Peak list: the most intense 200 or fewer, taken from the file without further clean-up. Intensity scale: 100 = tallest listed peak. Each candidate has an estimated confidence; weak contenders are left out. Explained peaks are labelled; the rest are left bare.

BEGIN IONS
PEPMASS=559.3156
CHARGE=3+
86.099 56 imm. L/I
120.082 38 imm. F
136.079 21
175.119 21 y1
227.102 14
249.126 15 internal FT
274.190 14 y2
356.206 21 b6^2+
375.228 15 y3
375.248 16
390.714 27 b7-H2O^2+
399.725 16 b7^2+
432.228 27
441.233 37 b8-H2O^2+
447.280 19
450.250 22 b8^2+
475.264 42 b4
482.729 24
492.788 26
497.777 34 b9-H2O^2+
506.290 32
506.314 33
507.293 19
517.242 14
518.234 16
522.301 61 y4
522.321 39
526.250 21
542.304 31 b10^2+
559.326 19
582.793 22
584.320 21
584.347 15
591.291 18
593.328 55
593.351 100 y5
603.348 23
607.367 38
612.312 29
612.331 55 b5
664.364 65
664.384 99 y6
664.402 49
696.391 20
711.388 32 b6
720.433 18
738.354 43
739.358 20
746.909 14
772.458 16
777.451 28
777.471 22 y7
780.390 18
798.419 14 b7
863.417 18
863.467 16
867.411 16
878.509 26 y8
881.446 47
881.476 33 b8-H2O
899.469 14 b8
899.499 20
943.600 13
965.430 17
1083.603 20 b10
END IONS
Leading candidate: [-17.0265]-QLLHHVSTLAAFTVR, secure, 99%
Mods: cyclisation to pyroglutamate on the N-terminus; Molecular formula: C77H122N22O20; Calculated monoisotopic mass: 1674.9206 Da; Precursor error: +2.6 ppm; Bonds covered: 11 of 14; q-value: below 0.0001; Protein match: Cytochrome P450 2S1 (CYP2S1, Q96SQ9); Location: 236-250; Species: Homo sapiens; Precursor neutral mass: 1674.925 Da

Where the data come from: Species of origin: Homo sapiens. Proteins were digested with trypsin. MS/MS acquired on TripleTOF 5600.